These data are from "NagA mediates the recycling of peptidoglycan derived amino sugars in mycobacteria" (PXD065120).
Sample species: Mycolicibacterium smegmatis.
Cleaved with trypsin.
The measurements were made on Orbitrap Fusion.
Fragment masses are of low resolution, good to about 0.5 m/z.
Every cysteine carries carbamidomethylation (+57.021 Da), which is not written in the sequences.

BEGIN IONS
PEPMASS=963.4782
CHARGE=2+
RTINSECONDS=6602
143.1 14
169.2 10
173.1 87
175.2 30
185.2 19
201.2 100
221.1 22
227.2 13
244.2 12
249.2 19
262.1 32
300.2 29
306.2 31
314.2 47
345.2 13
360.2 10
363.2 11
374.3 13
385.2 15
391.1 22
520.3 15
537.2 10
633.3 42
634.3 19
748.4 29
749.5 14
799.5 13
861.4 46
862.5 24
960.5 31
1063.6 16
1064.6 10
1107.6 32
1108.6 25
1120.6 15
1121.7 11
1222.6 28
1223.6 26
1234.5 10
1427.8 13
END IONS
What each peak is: 175.2 -> y1, 262.1 -> y2, 391.1 -> y3, 520.3 -> y4, 633.3 -> y5, 748.4 -> y6, 861.4 -> y7, 960.5 -> y8, 1107.6 -> y9, 1222.6 -> y10, 201.2 -> b2, 314.2 -> b3, 385.2 -> b4, 244.2 -> y2-H2O, 173.1 -> a2, 634.3 -> y5 iso1, 749.5 -> y6 iso1, 862.5 -> y7 iso1, 1108.6 -> y9 iso1, 1223.6 -> y10 iso1
Call: SILADGFDFVLDLEESR, very strong
Modified residues: none
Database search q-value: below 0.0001
Protein: L-lysine-epsilon aminotransferase (lat, I7FH82)
Protein positions: 33-49
Taxon: Mycolicibacterium smegmatis
Measured neutral mass: 1924.942 Da
Residues the ladder does not order: S1-I2, D5-F7